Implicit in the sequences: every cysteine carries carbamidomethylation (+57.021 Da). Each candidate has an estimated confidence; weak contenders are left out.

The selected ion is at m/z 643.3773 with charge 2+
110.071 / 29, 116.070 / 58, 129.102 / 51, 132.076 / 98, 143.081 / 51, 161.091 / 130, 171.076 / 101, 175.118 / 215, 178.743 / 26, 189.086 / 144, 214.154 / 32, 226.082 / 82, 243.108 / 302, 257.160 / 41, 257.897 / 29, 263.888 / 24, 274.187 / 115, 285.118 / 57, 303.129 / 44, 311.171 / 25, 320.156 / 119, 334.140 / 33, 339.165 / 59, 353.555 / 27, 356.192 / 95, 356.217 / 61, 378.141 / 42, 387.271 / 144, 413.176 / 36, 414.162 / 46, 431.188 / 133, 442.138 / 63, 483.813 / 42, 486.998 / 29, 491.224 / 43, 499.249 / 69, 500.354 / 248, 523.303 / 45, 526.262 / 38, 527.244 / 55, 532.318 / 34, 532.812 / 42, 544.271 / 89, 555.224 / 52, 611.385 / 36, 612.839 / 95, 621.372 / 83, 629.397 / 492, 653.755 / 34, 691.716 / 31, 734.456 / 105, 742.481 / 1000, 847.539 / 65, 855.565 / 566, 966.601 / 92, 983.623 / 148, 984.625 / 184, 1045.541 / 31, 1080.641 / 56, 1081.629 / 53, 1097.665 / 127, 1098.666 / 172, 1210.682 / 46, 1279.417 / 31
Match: STNQLIELLVR
ID confidence: 99%
Modifications: none
Elemental formula: C56H100N16O18
Calculated monoisotopic mass: 1284.7402 Da
Precursor mass error: -0.1 ppm
Matched intensity: 71%
Measured neutral mass: 1284.740 Da
Residues whose order the peaks leave open: S1-T2
Ion assignments:
a2 161.09
b2-H2O 171.08
y1 175.12
b2 189.09
internal NQ 243.11
y2-NH3 257.16
y2 274.19
b3-H2O 285.12
b3 303.13
internal NQL 356.19
internal LIE 356.22
y3 387.27
b4-H2O 413.18
b4-NH3 414.16
b4 431.19
y4 500.35
b5-H2O 526.26
b5-NH3 527.24
b5 544.27
y5-H2O 611.39
y5 629.40
y6 742.48
y7 855.57
y8-NH3 966.60
y8 983.62
y9-NH3 1080.64
y9 1097.67
y9 iso1 1098.67

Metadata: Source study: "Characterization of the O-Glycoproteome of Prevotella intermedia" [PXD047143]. The sample under study is from Prevotella intermedia ATCC 25611 = DSM 20706. Sample details: strain: ATCC 25611. Proteolysis: trypsin. MS instrument: Orbitrap Fusion Lumos.